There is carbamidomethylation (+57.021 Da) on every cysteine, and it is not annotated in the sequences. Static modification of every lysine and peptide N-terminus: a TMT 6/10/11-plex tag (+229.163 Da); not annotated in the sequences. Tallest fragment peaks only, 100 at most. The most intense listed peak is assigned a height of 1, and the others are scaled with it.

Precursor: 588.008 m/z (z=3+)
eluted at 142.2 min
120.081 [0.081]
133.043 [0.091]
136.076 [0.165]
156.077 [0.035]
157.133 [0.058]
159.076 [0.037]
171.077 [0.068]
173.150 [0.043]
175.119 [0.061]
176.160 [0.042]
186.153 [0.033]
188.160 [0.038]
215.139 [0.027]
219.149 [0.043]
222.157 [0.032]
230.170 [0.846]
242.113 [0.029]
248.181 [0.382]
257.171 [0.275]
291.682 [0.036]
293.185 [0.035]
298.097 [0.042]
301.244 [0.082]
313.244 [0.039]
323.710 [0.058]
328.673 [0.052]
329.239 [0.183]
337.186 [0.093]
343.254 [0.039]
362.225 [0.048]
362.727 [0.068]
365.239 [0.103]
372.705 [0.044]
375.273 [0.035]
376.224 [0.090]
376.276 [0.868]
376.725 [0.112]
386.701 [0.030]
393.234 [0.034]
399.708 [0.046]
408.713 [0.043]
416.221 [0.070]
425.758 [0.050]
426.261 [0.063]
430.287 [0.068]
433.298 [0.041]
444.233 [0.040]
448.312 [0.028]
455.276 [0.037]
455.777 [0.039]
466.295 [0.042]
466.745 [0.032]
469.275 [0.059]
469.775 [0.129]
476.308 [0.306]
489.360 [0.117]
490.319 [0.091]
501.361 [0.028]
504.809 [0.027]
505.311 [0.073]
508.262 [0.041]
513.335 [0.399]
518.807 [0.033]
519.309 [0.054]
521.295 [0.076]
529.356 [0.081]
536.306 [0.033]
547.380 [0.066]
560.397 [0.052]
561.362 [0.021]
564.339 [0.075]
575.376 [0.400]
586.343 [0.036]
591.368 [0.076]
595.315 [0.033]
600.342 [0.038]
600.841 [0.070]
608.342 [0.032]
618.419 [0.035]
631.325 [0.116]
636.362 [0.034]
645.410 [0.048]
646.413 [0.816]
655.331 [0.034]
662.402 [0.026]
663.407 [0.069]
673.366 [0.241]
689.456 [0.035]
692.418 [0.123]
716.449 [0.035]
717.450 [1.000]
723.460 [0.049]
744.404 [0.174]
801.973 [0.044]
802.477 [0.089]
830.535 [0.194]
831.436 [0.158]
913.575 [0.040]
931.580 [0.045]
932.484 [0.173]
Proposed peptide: VFVAAITSACHK (0.99)
Mods: only the fixed ones; Formula: C74[13C]8H134N18[15N]2O20S; Calculated monoisotopic mass: 1761.0013 Da; Share of listed intensity explained: 62%; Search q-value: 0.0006; Source protein: Protein S100-P (S100P, P25815); Position in protein: 76-87; Termini: one end was not made by the enzyme; Order not fixed by the main ion series: none
Explained peaks: immonium F = 120.081, immonium C(cam) = 133.043, int SA = 159.076, int IT = 215.139, cleaved tag = 230.170, y2 2+ = 257.171, int CH = 298.097, a1 = 301.244, y3-NH3 2+ = 328.673, b1 = 329.239, y3 2+ = 337.186, y4 2+ = 372.705, y1 = 376.276, y5 2+ = 416.221, a2 = 448.312, y6 2+ = 466.745, b2 = 476.308, y2 = 513.335, a3 = 547.380, b3 = 575.376, a4 = 618.419, b4 = 646.413, y3 = 673.366, a5 = 689.456, b5 = 717.450, y4 = 744.404, b6 = 830.535, y5 = 831.436, b7-H2O = 913.575, b7 = 931.580, y6 = 932.484

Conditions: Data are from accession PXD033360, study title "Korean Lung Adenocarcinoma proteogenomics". Origin (species): Homo sapiens. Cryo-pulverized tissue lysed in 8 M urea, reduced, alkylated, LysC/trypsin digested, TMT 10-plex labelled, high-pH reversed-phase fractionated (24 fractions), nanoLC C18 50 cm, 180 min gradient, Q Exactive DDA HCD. Conditions of this sample: material: lung tissue; clinical group: never-smoker lung adenocarcinoma without EGFR or ALK alteration; extract: tryptic peptides, high-pH reversed-phase fraction, global proteome; fraction: 1. Protease used: trypsin. Spectra were recorded on Q Exactive using HCD fragmentation.